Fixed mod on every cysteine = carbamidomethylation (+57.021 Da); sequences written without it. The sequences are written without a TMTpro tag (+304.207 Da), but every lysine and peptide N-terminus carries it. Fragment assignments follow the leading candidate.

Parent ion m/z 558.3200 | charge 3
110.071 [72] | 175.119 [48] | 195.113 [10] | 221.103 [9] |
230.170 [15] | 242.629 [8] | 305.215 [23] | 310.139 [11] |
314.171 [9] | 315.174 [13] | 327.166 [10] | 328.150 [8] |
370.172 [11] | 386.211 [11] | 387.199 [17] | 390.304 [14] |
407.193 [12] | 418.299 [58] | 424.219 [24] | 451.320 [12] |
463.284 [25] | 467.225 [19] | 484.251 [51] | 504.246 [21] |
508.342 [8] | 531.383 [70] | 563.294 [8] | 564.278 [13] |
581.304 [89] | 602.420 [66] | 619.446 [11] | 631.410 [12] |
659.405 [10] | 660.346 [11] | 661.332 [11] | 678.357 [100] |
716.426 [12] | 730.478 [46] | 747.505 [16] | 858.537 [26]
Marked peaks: 175.119 is y1 +R, 387.199 is y3 +PD, 484.251 is y4 +P, 242.629 is y4++, 581.304 is y5 +P, 678.357 is y6 +P, 418.299 is b1 +L, 531.383 is b2 +L, 602.420 is b3 +A, 730.478 is b4 +Q, 858.537 is b5 +Q, 370.172 is y3-NH3, 467.225 is y4-NH3, 563.294 is y5-H2O, 564.278 is y5-NH3, 660.346 is y6-H2O, 661.332 is y6-NH3, 390.304 is a1, 195.113 is PP internal, 310.139 is PPD internal, 407.193 is PPPD internal, 504.246 is PPPPD internal, 110.071 is imm. H, 305.215 is cleaved tag
Suggested sequence: LLAQQHPPPPDR (very high, 99%)
PTMs: only the fixed ones
Elemental formula: C69[13C]7H122N20[15N]2O20
Error: +0.0 ppm
Cleavages seen: 10 of 11
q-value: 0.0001
Residues whose order the peaks leave open: P10-D11

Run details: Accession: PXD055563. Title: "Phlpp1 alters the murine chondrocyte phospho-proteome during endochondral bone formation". The origin of the sample is Mus musculus. The sample: material: chondrocytes; extract: total protein (unenriched); fraction: 08. Cleaved with trypsin. Instrument of acquisition: Orbitrap Fusion Lumos.